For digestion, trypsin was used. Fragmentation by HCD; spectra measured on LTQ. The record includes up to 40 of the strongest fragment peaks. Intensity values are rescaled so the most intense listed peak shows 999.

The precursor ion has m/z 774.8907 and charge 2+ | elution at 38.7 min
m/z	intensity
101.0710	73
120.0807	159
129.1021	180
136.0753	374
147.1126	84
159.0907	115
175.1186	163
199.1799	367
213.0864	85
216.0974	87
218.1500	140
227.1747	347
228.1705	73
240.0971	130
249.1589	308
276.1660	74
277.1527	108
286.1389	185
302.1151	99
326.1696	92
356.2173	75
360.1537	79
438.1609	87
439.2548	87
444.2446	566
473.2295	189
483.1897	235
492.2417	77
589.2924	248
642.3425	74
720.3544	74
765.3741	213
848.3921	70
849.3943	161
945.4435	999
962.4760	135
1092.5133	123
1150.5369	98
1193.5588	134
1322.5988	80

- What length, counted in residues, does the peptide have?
  A total of 13 residues.

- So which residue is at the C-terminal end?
  R (arginine).

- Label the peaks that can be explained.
  175.1186 y1, 492.2417 y4, 589.2924 y5, 848.3921 y7, 945.4435 y8, 473.2295 y8 2+, 1092.5133 y9, 1193.5588 y10, 1322.5988 y11, 227.1747 b2, 356.2173 b3, 439.2548 b4-H2O, 199.1799 a2, 286.1389 internal PST, 120.0807 immonium F

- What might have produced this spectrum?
  - LLETFPC(+57.02)VPSTER - 99%

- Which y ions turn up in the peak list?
  y1, y4, y5, y7, y8, y9, y10 and y11.